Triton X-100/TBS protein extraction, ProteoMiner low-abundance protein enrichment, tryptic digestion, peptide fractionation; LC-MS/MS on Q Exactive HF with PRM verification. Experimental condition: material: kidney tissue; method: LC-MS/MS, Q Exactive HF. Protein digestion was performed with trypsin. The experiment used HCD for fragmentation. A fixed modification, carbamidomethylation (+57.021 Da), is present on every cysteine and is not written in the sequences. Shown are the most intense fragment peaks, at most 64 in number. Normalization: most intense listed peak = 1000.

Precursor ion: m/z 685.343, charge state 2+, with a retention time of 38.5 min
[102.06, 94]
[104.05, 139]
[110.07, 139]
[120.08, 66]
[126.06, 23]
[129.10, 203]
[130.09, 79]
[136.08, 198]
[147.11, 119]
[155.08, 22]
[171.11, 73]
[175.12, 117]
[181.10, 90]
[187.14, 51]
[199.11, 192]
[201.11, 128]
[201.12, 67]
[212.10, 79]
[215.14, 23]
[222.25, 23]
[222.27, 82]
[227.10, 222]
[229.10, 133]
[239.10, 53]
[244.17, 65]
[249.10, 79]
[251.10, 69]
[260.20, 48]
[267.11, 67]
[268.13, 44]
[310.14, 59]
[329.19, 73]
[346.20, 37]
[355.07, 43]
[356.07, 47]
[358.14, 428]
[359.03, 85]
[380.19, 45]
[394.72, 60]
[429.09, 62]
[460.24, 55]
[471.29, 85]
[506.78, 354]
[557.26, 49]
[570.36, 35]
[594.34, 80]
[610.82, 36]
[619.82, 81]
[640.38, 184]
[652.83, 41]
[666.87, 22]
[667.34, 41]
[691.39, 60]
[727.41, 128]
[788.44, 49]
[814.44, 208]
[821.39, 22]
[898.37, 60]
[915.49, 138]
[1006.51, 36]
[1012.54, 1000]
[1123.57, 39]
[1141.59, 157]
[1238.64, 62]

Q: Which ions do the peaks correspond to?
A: 175.12 y1+; 329.19 y3+; 640.38 y6+; 727.41 y7+; 814.44 y8+; 915.49 y9+; 1012.54 y10+; 506.78 y10++; 1141.59 y11+; 1238.64 y12+; 619.82 y12++; 229.10 b2+; 358.14 b3+; 1123.57 y11-H2O+; 610.82 y12-H2O++; 201.11 a2+; 155.08 int. GP; 171.11 int. IG; 181.10 int. PT-H2O; 187.14 int. TI-CO; 199.11 int. PT; 215.14 int. TI; 227.10 int. PE; 102.06 imm E; 104.05 imm M

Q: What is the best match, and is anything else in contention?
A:
#1 MPEPTSSPTIGPR (confidence 0.99)

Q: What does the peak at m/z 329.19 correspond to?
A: m/z 329.19 is due to y3+, that is, the last 3 residues (GPR), charge 1+.